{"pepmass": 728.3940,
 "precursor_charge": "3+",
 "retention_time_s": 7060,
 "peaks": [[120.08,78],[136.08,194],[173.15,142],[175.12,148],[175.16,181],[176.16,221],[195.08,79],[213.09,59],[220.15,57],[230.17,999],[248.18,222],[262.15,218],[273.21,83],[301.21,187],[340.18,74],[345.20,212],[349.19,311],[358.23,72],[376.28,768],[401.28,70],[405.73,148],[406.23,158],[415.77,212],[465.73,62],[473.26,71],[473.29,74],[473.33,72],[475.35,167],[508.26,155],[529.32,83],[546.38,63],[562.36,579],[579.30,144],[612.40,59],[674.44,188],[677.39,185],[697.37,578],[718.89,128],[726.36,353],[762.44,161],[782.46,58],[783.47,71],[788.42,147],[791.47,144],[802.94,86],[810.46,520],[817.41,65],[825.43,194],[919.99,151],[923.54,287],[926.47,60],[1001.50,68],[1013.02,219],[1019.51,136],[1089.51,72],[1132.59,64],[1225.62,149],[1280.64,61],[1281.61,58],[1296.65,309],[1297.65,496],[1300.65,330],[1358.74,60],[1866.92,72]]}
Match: (tmt)-DYAFVHFEDRGAAVK(tmt)
Confidence in the match: 99%
Other possibilities: nothing close
Modifications: a TMT 6/10/11-plex tag on the N-terminus and a TMT 6/10/11-plex tag on K15 | Theoretical neutral mass: 2182.1577 Da | Precursor error: +1.1 ppm | Matched intensity: 34% | Bonds covered: 11 of 14 | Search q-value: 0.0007 | Source protein: Heterogeneous nuclear ribonucleoprotein R (HNRNPR, O43390) | Organism: Homo sapiens | Observed mass: 2182.160 Da | Order taken from the database: H6-E8, G11-A12
What each peak is: 120.08 imm. F; 136.08 imm. Y; 230.17 whole tag; 345.20 b1; 376.28 y1; 415.77 y6^2+; 473.29 y7^2+; 475.35 y2; 508.26 b2; 546.38 y3; 579.30 b3; 674.44 y5; 726.36 b4; 802.94 y12^2+; 825.43 b5; 919.99 y14^2+; 1358.74 y10

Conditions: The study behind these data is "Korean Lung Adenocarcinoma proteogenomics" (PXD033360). The sample comes from Homo sapiens. Sample conditions: material: lung tissue; clinical group: never-smoker lung adenocarcinoma without EGFR or ALK alteration; extract: tryptic peptides, high-pH reversed-phase fraction, global proteome; fraction: 12. The protease here was trypsin. MS instrument: Q Exactive | fragmentation: HCD.